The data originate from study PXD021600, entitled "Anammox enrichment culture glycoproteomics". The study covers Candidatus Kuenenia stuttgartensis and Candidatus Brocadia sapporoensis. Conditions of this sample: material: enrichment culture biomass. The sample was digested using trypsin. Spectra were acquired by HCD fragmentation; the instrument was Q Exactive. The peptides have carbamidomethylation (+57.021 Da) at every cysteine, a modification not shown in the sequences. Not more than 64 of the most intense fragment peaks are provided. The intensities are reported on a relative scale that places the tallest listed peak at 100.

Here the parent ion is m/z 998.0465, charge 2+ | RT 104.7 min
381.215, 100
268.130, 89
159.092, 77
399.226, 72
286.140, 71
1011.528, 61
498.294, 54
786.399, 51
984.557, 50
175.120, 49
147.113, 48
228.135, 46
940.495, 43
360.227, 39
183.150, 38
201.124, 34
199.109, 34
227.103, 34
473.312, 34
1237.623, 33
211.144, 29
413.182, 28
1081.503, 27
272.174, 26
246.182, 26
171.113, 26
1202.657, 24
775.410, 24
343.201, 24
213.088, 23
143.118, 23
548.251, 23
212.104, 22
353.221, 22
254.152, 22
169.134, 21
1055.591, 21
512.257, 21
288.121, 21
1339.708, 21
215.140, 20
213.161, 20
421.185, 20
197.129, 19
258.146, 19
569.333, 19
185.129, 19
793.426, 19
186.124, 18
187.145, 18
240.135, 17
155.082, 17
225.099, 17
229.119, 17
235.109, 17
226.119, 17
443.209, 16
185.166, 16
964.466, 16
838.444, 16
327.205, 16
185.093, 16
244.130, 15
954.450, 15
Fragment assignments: y1 147.113 | y2 246.182 | y3 360.227 | y4 473.312 | y8 984.557 | y9 1055.591 | y10 1202.657 | y11 1339.708 | b2 199.109 | b3 286.140 | b4 399.226 | b5 498.294 | b6 569.333 | b8 793.426 | b9 940.495 | b10 1011.528 | b12 1237.623 | y3-17 343.201 | b3-18 268.130 | b4-18 381.215 | b8-18 775.410 | a2 171.113 | a3 258.146 | internal IV-28 185.166 | internal SI 201.124 | internal IV 213.161 | internal SH 225.099 | internal PE 227.103 | internal LN 228.135 | internal VLN 327.205 | internal PEW 413.182 | Imm-W 159.092
Possible sequences:
* [+27.9949]-VASIVASHFAPEWVLNVK (probable, 90%)
Elemental formula: C94H143N23O25; Calculated mass: 1994.0625 Da; Error: +8.0 ppm; Matched intensity: 64%; Bonds covered: 14 of 17; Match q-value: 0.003; Source protein: Strongly similar to cd1 nitrite reductase NirS (nirS, Q1Q4F5); Neutral mass: 1994.078 Da; Residues whose order the peaks leave open: V1-A2, P11-E12, W13-V14